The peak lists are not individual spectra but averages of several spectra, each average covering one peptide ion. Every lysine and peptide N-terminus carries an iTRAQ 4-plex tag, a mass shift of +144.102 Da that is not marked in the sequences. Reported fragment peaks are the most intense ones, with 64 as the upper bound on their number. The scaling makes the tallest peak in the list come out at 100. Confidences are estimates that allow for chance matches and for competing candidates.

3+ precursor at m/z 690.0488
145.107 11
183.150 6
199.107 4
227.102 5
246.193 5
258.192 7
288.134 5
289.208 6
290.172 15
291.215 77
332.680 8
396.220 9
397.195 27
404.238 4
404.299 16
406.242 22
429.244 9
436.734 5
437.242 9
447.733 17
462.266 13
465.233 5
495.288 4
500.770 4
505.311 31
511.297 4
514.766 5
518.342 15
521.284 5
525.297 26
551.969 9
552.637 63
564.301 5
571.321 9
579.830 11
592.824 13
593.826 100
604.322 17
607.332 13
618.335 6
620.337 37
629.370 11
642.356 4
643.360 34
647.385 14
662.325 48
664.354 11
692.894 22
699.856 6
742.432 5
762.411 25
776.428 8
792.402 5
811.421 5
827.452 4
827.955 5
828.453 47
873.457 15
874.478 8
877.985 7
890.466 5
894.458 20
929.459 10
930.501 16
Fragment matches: 291.215 y1, 404.299 y2, 518.342 y3, 647.385 y4, 776.428 y5, 437.242 y6++, 930.501 y7, 397.195 b2, 607.332 b4, 664.354 b5, 332.680 b5++, 811.421 b6, 629.370 y4-H2O, 827.955 y14-NH3++, 894.458 b7-H2O, 447.733 b7-H2O++, 145.107 intact tag
Hits:
- DHPLGFTILGPEENIK | 99%
Theoretical neutral mass: 2067.1244 Da

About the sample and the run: The sample was sourced from Plasmodium falciparum. Fragmented by HCD.